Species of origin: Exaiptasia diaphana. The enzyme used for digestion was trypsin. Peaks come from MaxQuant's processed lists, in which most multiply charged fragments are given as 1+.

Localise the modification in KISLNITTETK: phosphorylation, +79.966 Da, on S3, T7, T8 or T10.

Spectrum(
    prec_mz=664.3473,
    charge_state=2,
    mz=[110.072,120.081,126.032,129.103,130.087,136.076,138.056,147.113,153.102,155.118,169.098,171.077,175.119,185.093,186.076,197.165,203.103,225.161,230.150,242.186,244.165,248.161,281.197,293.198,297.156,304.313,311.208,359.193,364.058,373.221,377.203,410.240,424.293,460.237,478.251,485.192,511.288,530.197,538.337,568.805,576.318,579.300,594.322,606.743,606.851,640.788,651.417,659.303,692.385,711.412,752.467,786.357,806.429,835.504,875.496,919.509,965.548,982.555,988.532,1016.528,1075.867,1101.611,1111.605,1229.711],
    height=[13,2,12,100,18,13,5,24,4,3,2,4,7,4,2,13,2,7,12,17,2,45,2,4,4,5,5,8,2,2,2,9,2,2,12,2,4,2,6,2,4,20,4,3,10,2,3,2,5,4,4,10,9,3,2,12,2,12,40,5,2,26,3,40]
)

y5 at 579.300, y7 at 806.429 and y8 at 919.509 can be explained by S3 but not by T7. Looking at y4 at 478.251, y5 at 579.300 and y8 at 919.509, the match is with S3, not with T8. Ion evidence (y2 at 248.161, y5 at 579.300 and y8 at 919.509) fits S3, not T10. It sits on S3: KIS(ph)LNITTETK.

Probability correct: 99%
Fragment annotation:
129.103  y1-H2O
130.087  y1-NH3
147.113  y1
185.093  internal TT-H2O
203.103  internal TT
225.161  b2-NH3
230.150  y2-H2O
242.186  b2
248.161  y2
311.208  b3-H3PO4
359.193  y3-H2O
377.203  y3
424.293  b4-H3PO4
460.237  y4-H2O
478.251  y4
538.337  b5-H3PO4
579.300  y5
651.417  b6-H3PO4
692.385  y6
752.467  b7-H3PO4
806.429  y7
919.509  y8
982.555  b9-H3PO4
988.532  y9-H3PO4
1101.611  y10-H3PO4